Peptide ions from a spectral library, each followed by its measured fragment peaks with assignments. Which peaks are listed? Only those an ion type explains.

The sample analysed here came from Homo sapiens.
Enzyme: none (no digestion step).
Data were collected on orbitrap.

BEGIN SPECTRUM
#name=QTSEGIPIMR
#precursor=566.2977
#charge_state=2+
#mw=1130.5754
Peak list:
84.045[9] "E-H2O immonium"
86.097[46] "L/I immonium"
101.072[10] "a1"
102.056[7] "E immonium"
175.119[20] "y1"
189.087[10] "TS internal"
199.072[10] "SE-H2O internal"
212.103[15] "b2-H2O"
213.086[5] "b2-NH3"
217.082[9] "SE internal"
230.114[7] "b2"
274.104[15] "SEG internal"
300.119[4] "b3-NH3"
486.182[5] "b5-NH3"
499.276[7] "y4-NH3"
516.297[100] "y4"
629.379[5] "y5"
686.402[43] "y6"
815.450[17] "y7"
902.477[58] "y8"
1003.529[9] "y9"
1131.590[49] "p"
END SPECTRUM
Assignment confidence: near certain, 99%

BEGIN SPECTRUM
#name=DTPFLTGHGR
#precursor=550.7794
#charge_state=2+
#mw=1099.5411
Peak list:
86.097[3] "L/I immonium"
110.072[14] "H immonium"
120.081[2] "F immonium"
175.119[9] "y1"
189.087[14] "a2"
217.083[5] "b2"
217.133[25] "PF-CO internal"
232.140[3] "y2"
245.129[23] "PF internal"
296.124[5] "b3-H2O"
358.213[5] "PFL internal"
369.200[2] "y3"
426.221[16] "y4"
527.269[41] "y5"
541.777[3] "p-H2O^2"
640.353[48] "y6"
787.421[34] "y7"
866.462[8] "y8-H2O"
884.476[100] "y8"
END SPECTRUM
Assignment confidence: near certain, 99%

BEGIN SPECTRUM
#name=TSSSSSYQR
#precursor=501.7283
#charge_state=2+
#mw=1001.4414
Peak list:
74.061[30] "a1"
112.088[22] "R-NH3 immonium"
161.093[52] "a2"
171.077[21] "b2-H2O"
175.120[69] "y1"
189.087[43] "b2"
553.272[25] "y4"
640.307[37] "y5"
727.336[52] "y6"
814.371[100] "y7"
END SPECTRUM
Assignment confidence: near certain, 99%

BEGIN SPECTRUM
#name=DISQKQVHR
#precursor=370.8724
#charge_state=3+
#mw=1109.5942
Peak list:
84.044[7] "Q-NH3 immonium"
84.082[7] "K-NH3 immonium"
86.097[21] "L/I immonium"
88.040[10] "a1"
110.072[11] "H immonium"
175.119[24] "y1"
201.123[100] "a2"
216.098[10] "SQ internal"
229.120[5] "b2"
312.179[14] "y2"
325.691[3] "y5-NH3^2"
411.247[17] "y3"
472.253[3] "SQKQ internal"
522.281[3] "y4-NH3"
539.306[28] "y4"
667.400[41] "y5"
778.435[13] "y6-NH3"
865.460[10] "y7-NH3"
882.489[74] "y7"
END SPECTRUM
Assignment confidence: near certain, 99%

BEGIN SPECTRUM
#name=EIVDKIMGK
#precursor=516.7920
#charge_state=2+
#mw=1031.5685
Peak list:
72.082[42] "V immonium"
84.082[19] "K-NH3 immonium"
86.097[60] "L/I immonium"
102.056[8] "a1"
129.103[34] "y1-H2O"
130.087[10] "y1-NH3"
147.113[15] "y1"
187.108[13] "y2-NH3"
204.135[23] "y2"
215.105[9] "VD internal"
215.139[89] "a2"
243.135[22] "b2"
244.130[9] "DK internal"
335.175[27] "y3"
448.261[14] "y4"
456.284[11] "IVDK internal"
576.355[17] "y5"
680.403[9] "b6-H2O"
691.383[47] "y6"
790.450[100] "y7"
END SPECTRUM
Assignment confidence: near certain, 99%